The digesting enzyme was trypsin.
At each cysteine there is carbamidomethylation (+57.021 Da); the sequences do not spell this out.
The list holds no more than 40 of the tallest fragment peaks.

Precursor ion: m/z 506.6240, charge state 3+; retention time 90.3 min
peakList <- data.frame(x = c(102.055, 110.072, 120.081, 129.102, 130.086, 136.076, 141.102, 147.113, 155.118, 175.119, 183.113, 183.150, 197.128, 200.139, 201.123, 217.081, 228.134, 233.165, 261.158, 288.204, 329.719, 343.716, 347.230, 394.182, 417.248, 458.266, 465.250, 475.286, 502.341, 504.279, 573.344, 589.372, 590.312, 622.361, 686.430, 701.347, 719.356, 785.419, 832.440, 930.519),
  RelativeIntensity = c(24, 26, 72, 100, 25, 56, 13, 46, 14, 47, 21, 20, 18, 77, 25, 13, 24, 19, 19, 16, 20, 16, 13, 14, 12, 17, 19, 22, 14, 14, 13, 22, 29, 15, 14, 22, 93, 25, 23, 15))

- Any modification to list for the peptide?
  No.

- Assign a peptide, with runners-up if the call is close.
  LKFISPLEDQTVK (confidence 99%)

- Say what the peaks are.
  102.06 imm. E | 120.08 imm. F | 129.10 y1-H2O | 130.09 y1-NH3 | 147.11 y1 | 183.11 int. IS-H2O | 201.12 int. IS | 233.17 int. FI-CO | 261.16 int. FI | 343.72 b6 2+ | 347.23 y3 | 458.27 y4-NH3 | 465.25 y8 2+ | 475.29 y4 | 502.34 b4 | 589.37 b5 | 590.31 y5 | 686.43 b6 | 701.35 y6-H2O | 719.36 y6 | 832.44 y7